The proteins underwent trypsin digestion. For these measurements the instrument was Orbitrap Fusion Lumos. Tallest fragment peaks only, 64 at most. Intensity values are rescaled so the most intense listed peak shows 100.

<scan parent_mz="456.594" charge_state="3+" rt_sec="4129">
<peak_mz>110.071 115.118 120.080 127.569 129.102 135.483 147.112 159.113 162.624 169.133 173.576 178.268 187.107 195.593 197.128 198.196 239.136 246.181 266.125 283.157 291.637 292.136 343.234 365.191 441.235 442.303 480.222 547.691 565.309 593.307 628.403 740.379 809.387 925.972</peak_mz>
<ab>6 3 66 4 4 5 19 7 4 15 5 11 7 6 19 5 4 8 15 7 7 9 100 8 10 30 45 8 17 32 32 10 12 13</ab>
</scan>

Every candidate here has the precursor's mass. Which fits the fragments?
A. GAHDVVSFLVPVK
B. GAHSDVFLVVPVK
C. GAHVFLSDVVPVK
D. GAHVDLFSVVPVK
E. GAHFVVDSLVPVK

Choose D, GAHVDLFSVVPVK.

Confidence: high, 99%
Identified fragments: y1 (147.112); y2 (246.181); y3 (343.234); y4 (442.303); y6 (628.403); b3 (266.125); b4 (365.191); b5 (480.222); b6 (593.307); b7 (740.379); y1-H2O (129.102); b8-H2O (809.387); a6 (565.309); int SV-CO (159.113); int VP-CO (169.133); int SV (187.107); int VP (197.128); imm H (110.071); imm F (120.080)